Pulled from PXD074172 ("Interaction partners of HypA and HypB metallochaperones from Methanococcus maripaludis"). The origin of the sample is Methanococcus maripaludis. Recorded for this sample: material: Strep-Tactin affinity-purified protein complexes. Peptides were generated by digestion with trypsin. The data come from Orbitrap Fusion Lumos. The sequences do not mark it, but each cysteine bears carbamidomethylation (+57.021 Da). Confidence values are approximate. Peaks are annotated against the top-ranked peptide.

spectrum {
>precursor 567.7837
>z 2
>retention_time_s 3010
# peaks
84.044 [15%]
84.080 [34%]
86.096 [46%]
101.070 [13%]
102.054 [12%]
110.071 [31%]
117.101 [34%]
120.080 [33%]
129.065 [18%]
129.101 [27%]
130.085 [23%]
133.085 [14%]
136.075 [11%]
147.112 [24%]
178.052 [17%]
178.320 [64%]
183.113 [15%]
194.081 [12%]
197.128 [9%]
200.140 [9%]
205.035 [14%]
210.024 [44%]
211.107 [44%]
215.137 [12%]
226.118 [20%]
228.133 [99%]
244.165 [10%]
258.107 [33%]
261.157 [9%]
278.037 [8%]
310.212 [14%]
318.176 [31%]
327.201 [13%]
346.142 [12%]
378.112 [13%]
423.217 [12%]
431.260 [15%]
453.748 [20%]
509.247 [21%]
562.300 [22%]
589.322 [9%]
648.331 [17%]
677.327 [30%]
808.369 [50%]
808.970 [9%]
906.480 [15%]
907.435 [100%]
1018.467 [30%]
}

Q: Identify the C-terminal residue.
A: Lysine, K.

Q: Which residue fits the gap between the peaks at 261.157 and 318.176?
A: The spacing comes out at 57.019. That corresponds to glycine (G), residue mass 57.021.

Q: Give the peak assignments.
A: y1 +K (147.112); y2 +N (261.157); y3 +G (318.176); y4 +L (431.260); y5 +M (562.300); y6 +D (677.327); y7 +M (808.369); y8 +V (907.435); b2 +VQ (228.133); b3 +V (327.201); y1-H2O (129.101); y1-NH3 (130.085); y9-NH3 (1018.467); y9-H2O++ (509.247); b2-NH3 (211.107); a2 (200.140); int VMD (346.142); int MDM (378.112); Imm-Q-NH3 (84.044); Imm-K-NH3 (84.080); Imm-L/I (86.096); Imm-Q (101.070)

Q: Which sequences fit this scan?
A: VQVMDMLGNK (0.99)